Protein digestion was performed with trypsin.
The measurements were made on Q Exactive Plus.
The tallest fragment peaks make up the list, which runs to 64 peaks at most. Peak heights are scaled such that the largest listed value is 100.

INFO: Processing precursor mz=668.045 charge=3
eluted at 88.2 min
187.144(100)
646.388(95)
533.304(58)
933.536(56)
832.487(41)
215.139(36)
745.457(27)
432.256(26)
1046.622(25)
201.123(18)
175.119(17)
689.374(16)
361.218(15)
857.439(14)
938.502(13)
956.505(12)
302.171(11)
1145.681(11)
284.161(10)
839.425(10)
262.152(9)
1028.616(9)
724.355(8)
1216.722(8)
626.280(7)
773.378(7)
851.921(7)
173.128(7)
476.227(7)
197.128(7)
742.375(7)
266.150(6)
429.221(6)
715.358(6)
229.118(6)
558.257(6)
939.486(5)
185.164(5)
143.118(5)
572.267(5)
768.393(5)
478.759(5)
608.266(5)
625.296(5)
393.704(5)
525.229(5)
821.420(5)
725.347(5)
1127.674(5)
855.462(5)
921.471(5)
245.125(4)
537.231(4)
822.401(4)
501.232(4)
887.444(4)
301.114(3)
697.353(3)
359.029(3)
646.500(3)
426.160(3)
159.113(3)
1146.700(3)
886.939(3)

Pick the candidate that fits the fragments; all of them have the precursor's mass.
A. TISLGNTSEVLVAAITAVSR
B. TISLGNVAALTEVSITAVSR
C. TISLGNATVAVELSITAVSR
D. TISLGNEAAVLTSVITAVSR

Choice D, TISLGNEAAVLTSVITAVSR. Compare the matched b and y ions: 8 for A, 9 for B, 8 for C and 17 for D.

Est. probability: 99%
Peak labels:
175.12  y1
262.15  y2
361.22  y3
432.26  y4
533.30  y5
646.39  y6
745.46  y7
832.49  y8
933.54  y9
1046.62  y10
1145.68  y11
1216.72  y12
215.14  b2
302.17  b3
715.36  b7
857.44  b9
956.51  b10
245.13  y2-NH3
1028.62  y10-H2O
1127.67  y11-H2O
197.13  b2-H2O
284.16  b3-H2O
697.35  b7-H2O
768.39  b8-H2O
839.43  b9-H2O
938.50  b10-H2O
939.49  b10-NH3
187.14  a2
173.13  int(IS-CO)
201.12  int(IS)
301.11  int(GNE)